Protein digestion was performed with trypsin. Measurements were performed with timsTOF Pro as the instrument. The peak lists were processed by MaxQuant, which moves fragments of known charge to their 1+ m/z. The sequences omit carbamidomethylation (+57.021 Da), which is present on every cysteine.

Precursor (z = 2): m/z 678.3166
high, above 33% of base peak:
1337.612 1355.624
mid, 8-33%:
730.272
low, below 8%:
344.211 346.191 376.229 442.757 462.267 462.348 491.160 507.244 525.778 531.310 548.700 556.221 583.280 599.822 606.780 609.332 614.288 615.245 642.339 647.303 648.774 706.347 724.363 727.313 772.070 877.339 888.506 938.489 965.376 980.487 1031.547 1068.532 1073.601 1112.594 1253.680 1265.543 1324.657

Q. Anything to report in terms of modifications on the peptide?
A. The answer is yes: hydroxyisobutyrylation on K4.

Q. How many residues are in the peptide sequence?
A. 10 residues in total.

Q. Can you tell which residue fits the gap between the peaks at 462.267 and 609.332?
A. The residue mass of phenylalanine (F) is 147.068, which matches the gap of 147.065.

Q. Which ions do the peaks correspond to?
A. 462.27: y4, 609.33: y5, 724.36: y6, 938.49: y7, 614.29: y9++, 706.35: y6-H2O, 615.25: b4-NH3, 730.27: b5-NH3, 877.34: b6-NH3, 1355.62: prec

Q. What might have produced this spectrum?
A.
  QCEK[hydroxyisobutyryl]DFSISR | probable

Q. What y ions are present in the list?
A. y4, y5, y6, y7 and y9.

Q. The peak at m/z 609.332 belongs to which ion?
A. The signal at m/z 609.332 is annotated y5: the last 5 residues (FSISR), charge 1+.

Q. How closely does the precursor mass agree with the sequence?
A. Calculated m/z 678.3166 implies an error of 0.0 ppm.